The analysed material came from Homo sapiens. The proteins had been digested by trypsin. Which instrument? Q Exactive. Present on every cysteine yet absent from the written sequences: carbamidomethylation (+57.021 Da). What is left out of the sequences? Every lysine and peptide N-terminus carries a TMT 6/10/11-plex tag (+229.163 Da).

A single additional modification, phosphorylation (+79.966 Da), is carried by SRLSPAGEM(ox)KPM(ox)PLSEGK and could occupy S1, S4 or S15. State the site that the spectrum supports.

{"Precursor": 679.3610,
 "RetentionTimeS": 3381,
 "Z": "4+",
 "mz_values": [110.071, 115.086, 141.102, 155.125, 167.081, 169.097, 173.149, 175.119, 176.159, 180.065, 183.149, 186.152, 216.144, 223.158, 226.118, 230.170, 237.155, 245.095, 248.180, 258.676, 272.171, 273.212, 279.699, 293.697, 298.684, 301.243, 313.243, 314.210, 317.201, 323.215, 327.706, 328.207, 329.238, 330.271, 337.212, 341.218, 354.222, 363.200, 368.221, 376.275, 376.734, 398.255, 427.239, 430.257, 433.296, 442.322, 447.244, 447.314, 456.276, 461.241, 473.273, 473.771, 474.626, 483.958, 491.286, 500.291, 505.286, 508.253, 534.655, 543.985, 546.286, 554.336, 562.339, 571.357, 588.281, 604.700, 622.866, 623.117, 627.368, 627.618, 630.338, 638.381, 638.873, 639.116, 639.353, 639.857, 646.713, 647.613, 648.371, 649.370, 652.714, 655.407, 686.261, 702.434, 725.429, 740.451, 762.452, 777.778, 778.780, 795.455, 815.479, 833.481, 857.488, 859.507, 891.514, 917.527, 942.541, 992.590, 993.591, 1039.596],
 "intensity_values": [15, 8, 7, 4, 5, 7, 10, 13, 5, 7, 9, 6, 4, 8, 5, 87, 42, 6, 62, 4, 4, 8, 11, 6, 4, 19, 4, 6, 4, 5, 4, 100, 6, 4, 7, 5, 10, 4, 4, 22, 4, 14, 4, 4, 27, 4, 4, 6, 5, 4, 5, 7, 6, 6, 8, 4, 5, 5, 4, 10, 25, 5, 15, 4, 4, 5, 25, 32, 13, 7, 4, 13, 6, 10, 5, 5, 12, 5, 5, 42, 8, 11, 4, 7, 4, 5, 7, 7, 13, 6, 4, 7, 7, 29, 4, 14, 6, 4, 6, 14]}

The site is S4, that is, SRLS(ph)PAGEM(ox)KPM(ox)PLSEGK. b2^2+ at 237.155, b3^2+ at 293.697 and b1 at 317.201: consistent with S4, not with S1. Evidence: y4 at 649.370, y5 at 762.452 and y6 at 859.507. Fits S4. Does not fit S15.

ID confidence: 0.99
Fragment matches:
mz,ion
226.118,PAG internal
230.170,intact tag
237.155,b2^2+
293.697,b3^2+
317.201,b1
328.207,b4-H3PO4^2+
376.275,y1
376.734,b5-H3PO4^2+
430.257,y6^2+
433.296,y2
456.276,b2-NH3
461.241,b6^2+
505.286,b8-H3PO4^2+
562.339,y3
649.370,y4
655.407,b4-H3PO4
762.452,y5
859.507,y6
942.541,y7-CH4SO
1039.596,y8-CH4SO